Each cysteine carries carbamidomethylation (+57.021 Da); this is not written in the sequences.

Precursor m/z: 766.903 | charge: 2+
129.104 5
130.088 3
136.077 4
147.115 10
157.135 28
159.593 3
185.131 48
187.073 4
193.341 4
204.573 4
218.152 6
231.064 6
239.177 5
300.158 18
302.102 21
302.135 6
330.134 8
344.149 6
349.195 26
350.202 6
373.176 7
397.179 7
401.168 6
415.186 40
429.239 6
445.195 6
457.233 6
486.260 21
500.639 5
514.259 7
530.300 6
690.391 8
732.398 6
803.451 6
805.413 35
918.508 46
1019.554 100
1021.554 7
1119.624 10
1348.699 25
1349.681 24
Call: LADDVTLDDLIMAK (very strong, 99%)
Modified residues: none
Chemical formula: C66H113N15O24S
Monoisotopic mass: 1531.7804 Da
Protein: 26S proteasome regulatory subunit 4 (PSMC1, P62191)
Taxon: Homo sapiens
Residues the ladder does not order: L1-A2, D9-I11
Peaks accounted for:
- 129.104: y1-H2O
- 130.088: y1-NH3
- 147.115: y1
- 157.135: a2
- 185.131: b2
- 187.073: internal AD
- 218.152: y2
- 231.064: internal DD
- 300.158: b3
- 302.102: internal ADD
- 330.134: internal DDV
- 344.149: internal LDD
- 349.195: y3
- 397.179: b4-H2O
- 401.168: internal ADDV
- 415.186: b4
- 429.239: internal DVTL
- 445.195: internal TLDD
- 457.233: internal LDDL
- 486.260: a5
- 514.259: b5
- 690.391: y6
- 805.413: y7
- 918.508: y8
- 1019.554: y9
- 1348.699: y12

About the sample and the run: The origin of the sample is Homo sapiens. Ion dissociation was performed by HCD.